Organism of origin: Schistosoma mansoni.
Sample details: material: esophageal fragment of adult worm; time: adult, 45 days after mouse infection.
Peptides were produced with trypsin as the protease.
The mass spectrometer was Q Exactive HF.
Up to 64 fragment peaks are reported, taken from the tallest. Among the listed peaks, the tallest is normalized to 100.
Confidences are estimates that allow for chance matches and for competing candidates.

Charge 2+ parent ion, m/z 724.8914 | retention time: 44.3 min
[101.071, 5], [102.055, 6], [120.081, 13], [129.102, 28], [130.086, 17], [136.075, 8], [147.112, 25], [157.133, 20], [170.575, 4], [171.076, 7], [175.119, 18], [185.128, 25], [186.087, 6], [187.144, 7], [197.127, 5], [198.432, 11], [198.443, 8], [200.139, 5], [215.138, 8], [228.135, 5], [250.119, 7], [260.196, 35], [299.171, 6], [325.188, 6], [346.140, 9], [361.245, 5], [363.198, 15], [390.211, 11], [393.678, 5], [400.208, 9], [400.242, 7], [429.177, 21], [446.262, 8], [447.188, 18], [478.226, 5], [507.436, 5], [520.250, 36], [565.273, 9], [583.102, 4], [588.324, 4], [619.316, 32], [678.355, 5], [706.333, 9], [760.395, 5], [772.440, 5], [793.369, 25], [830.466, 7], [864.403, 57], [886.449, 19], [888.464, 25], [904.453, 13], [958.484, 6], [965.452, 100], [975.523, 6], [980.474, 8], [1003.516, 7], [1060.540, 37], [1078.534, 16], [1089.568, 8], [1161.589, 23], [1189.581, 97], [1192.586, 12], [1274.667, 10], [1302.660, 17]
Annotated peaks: y1 147.112 | y2 260.196 | y4 446.262 | y8 830.466 | b4 520.250 | b5 619.316 | b8 904.453 | b9 1003.516 | b10 1060.540 | b11 1189.581 | b12 1302.660 | y1-H2O 129.102 | y1-NH3 130.086 | y12-H2O 1274.667 | a9 975.523 | a11 1161.589 | imm E 102.055 | imm F 120.081
Proposed sequence: RFTDVPSTVGELK (0.99)
Modified residues: none
Chemical formula: C64H105N17O21
Monoisotopic mass: 1447.7671 Da
Precursor error: +0.8 ppm
Explained intensity: 42%
Bond coverage: 7 of 12
Order taken from the database: R1-D4, P6-T8